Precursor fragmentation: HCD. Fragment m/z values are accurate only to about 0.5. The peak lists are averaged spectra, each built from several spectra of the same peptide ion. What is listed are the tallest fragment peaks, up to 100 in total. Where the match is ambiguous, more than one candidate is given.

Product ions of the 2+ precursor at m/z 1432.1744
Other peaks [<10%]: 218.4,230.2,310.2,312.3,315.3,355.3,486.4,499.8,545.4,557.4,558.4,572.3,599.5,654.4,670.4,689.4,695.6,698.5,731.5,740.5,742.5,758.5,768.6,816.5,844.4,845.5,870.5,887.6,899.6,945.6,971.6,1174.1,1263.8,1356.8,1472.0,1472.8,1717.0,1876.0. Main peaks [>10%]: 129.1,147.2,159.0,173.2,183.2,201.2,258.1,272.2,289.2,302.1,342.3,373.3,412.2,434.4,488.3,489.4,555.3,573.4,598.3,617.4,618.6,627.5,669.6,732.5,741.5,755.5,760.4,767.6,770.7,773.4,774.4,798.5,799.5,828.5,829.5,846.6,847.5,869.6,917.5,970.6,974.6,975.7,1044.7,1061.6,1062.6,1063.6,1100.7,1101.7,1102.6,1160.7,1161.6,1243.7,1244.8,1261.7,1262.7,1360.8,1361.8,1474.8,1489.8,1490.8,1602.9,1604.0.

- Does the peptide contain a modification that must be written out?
  Yes, report carbamidomethylation on C11.

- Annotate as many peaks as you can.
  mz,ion
147.2,y(1) +K
289.2,y(3) +AA
489.4,y(5) +AE
732.5,y(7) +NE
846.6,y(8) +N
917.5,y(9) +A
974.6,y(10) +G
1061.6,y(11) +S
1160.7,y(12) +V
1360.8,y(14) +VT
1489.8,y(15) +E
1602.9,y(16) +I
1876.0,y(18) +C(cam)L
201.2,b(2) +SI
272.2,b(3) +A
573.4,b(5) +WD
816.5,b(8) +GEG
887.6,b(9) +A
129.1,y(1)-18
829.5,y(8)-17
899.6,y(9)-18
183.2,b(2)-18
555.3,b(5)-18
741.5,b(7)-18
798.5,b(8)-18
869.6,b(9)-18
970.6,b(10)-18
1356.8,b(13)-18
173.2,a(2)
545.4,a(5)
731.5,a(7)
1243.7,y(13)-18 or b(12)-18
1261.7,y(13) or b(12)
159.0,imm. W
975.7,y(10) M+1
1062.6,y(11) M+1
1161.6,y(12) M+1
1361.8,y(14) M+1
1490.8,y(15) M+1
1604.0,y(16) M+1

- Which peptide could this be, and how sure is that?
  SIAWDGEGATC(cam)LIEVTVSGANNEAEAAK
Estimated probability: 0.99
Other candidates: none in contention

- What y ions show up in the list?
  y1, y3, y5, y7, y8, y9, y10, y11, y12, y14, y15, y16 and y18.

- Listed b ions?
  b2, b3, b5, b8 and b9.

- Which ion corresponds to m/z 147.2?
  Ion y(1) is the peak at m/z 147.2: the last residue (K), charge 1+.

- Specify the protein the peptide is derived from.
  Arginine biosynthesis bifunctional protein ArgJ, chloroplastic (C0PF72), residues 326 to 353.